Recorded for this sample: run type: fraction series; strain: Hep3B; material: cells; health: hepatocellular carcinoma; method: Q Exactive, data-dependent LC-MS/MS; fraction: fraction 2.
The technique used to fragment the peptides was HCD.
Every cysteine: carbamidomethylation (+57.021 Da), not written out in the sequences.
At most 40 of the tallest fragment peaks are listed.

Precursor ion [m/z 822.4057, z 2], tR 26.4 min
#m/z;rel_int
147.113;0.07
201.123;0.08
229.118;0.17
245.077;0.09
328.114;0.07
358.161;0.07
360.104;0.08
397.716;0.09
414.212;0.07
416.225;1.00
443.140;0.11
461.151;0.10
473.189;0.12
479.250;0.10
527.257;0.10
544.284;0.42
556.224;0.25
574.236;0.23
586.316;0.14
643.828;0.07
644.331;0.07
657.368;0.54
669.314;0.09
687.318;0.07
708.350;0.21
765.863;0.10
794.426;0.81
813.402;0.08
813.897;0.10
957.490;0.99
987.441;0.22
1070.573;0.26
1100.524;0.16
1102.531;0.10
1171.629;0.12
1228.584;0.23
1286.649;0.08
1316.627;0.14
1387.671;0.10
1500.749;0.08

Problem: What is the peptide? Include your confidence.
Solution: LDEDTIYHLQPSGR (confidence 0.99)

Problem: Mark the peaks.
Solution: 416.225 is y(4), 957.490 is y(8), 794.426 is y(7), 657.368 is y(6), 544.284 is y(5), 1070.573 is y(9), 556.224 is b(5)-H2O, 574.236 is b(5), 1228.584 is b(10), 987.441 is b(8), 708.350 is y(12)(2+), 229.118 is b(2), 1100.524 is b(9), 586.316 is y(10)(2+), 473.189 is b(4), 1171.629 is y(10), 479.250 is y(8)(2+), 765.863 is y(13)(2+), 813.897 is p-NH3(2+), 527.257 is y(5)-NH3, 461.151 is int DEDT, 669.314 is b(6)-H2O, 397.716 is y(7)(2+), 245.077 is int DE, 201.123 is a(2), 1286.649 is y(11), 813.402 is p-H2O(2+), 360.104 is int DED, 644.331 is y(11)(2+) M+1, 414.212 is int IYH, 687.318 is b(6), 643.828 is y(11)(2+), 358.161 is b(3)